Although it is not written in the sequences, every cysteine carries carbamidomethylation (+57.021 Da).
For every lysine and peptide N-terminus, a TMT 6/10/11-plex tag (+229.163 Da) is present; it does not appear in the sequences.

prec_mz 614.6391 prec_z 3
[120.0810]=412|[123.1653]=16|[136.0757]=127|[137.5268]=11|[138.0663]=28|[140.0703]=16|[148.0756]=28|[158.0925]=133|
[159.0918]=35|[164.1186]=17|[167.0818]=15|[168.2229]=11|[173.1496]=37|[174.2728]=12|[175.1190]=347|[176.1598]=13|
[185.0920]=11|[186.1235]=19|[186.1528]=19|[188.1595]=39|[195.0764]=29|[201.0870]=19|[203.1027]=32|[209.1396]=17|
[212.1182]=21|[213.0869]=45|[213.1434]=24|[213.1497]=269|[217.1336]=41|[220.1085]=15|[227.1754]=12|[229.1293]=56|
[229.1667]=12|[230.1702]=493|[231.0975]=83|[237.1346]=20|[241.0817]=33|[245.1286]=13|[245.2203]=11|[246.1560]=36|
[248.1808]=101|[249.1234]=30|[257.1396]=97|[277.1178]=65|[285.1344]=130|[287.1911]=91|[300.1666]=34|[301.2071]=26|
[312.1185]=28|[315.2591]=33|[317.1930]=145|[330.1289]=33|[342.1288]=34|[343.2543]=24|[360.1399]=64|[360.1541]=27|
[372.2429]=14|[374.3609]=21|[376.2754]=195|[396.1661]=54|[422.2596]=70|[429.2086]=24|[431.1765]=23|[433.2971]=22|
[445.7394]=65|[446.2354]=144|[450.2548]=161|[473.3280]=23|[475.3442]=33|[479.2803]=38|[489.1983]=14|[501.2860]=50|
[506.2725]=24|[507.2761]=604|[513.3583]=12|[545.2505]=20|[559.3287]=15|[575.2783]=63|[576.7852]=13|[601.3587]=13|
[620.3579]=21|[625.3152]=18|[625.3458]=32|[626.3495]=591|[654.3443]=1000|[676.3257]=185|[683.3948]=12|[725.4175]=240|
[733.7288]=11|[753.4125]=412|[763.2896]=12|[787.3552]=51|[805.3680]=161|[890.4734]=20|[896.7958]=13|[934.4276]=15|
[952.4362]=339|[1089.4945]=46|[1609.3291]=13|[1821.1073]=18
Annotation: 654.3443 (b4); 507.2761 (b3); 626.3495 (a4); 230.1702 (whole tag); 753.4125 (b5); 120.0810 (imm. F); 175.1190 (y1); 952.4362 (y8); 725.4175 (a5); 676.3257 (y6); 805.3680 (y7); 450.2548 (b2); 317.1930 (y3); 446.2354 (y4); 158.0925 (y1-17); 285.1344 (internal-HF); 136.0757 (imm. Y); 257.1396 (internal-HF-28); 287.1911 (b1); 231.0975 (internal-ET); 422.2596 (a2); 445.7394 (b6^2); 277.1178 (internal-FE); 360.1399 (internal-ETE); 575.2783 (y5); 229.1293 (y2-17); 787.3552 (y7-18); 1089.4945 (y9); 213.0869 (internal-ET-18); 479.2803 (a3); 246.1560 (y2); 342.1288 (internal-ETE-18); 300.1666 (y3-17); 330.1289 (internal-EEA); 203.1027 (internal-ET-28); 249.1234 (internal-FE-28); 312.1185 (internal-EEA-18); 429.2086 (y4-17); 431.1765 (internal-TEEA); 890.4734 (b6); 545.2505 (y9^2); 237.1346 (internal-VH); 201.0870 (internal-EA); 625.3152 (b9-18^2); 209.1396 (internal-VH-28); 934.4276 (y8-18)
Putative IDs:
1. GYGFVHFETEEAAR [99%]
PTMs: only the fixed ones; Formula: C81[13C]4H121N20[15N]O25; Precursor mass error: +0.4 ppm; Share of listed intensity explained: 81%; Cleavages seen: 13 of 13; Observed mass: 1840.895 Da; Stretches of unproven order: none

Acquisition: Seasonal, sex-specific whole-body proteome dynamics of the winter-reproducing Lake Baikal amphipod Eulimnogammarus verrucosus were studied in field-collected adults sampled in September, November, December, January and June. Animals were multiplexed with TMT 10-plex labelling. Conditions of this sample: organism: Eulimnogammarus verrucosus; material: whole body; setting: lake littoral, field collected. Protein cleavage by trypsin. Instrument = Q Exactive HF. The peak lists were processed by MaxQuant, which moves fragments of known charge to their 1+ m/z.